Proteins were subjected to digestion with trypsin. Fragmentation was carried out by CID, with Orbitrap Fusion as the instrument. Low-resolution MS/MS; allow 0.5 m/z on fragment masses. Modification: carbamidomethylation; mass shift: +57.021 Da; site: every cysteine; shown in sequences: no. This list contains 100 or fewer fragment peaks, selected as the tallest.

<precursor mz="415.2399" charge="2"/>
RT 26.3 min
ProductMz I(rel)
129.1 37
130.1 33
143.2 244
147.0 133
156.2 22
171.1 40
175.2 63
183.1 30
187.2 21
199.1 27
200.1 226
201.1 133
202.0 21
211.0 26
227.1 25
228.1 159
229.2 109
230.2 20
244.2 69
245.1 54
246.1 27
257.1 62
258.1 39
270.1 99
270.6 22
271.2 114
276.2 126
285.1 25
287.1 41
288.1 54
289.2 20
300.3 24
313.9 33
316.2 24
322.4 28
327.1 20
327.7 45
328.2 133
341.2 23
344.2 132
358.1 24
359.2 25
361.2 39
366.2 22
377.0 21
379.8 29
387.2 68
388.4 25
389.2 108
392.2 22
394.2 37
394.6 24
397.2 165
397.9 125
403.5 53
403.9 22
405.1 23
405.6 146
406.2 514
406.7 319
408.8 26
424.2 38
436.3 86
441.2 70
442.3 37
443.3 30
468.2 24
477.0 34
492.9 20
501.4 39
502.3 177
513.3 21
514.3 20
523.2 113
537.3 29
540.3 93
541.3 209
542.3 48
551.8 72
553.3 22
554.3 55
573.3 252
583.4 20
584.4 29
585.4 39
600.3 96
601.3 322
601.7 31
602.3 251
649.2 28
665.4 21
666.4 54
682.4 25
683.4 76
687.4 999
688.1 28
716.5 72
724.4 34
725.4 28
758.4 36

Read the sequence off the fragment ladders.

The precursor ion (m/z 415.2399, charge 2+) has a neutral mass of 828.465 Da.

y series, C-terminal end first, starting from the mass of water plus a proton (19.018):
y1 147.0: +128.0 = K/Q
y2 276.2: +129.2 = E
y3 389.2: +113.0 = L/I
y4 502.3: +113.1 = L/I
y5 573.3: +71.0 = A
y6 687.4: +114.1 = N
y7 758.4: +71.0 = A
MH+ - last y ion: 71.1 = A

b series, N-terminal residue first, counted from a proton (1.007):
b2 143.2: +142.2 = a mass that would fit A + A
b3 257.1: +113.9 = N
b4 328.2: +71.1 = A
b5 441.2: +113.0 = L/I
b6 554.3: +113.1 = L/I
b7 683.4: +129.1 = E
Going from the last b ion to the whole peptide (MH+ minus water): 128.1 = K/Q

Answer: the peptide is AANALIEK, with calculated mass 828.471 Da. The masses do not tell L from I or K from Q, so that choice is not read from the ladders.

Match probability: 99%
Annotated peaks:
ion	m/z
y1-H2O+	129.1
b2+	143.2
y1+	147.0
b3+	257.1
y2+	276.2
b4+	328.2
y6++	344.2
y3+	389.2
prec-H2O++	406.2
b5-NH3+	424.2
b5+	441.2
y4+	502.3
b6-NH3+	537.3
b6+	554.3
y5+	573.3
b7-H2O+	665.4
b7-NH3+	666.4
b7+	683.4
y6+	687.4
y7+	758.4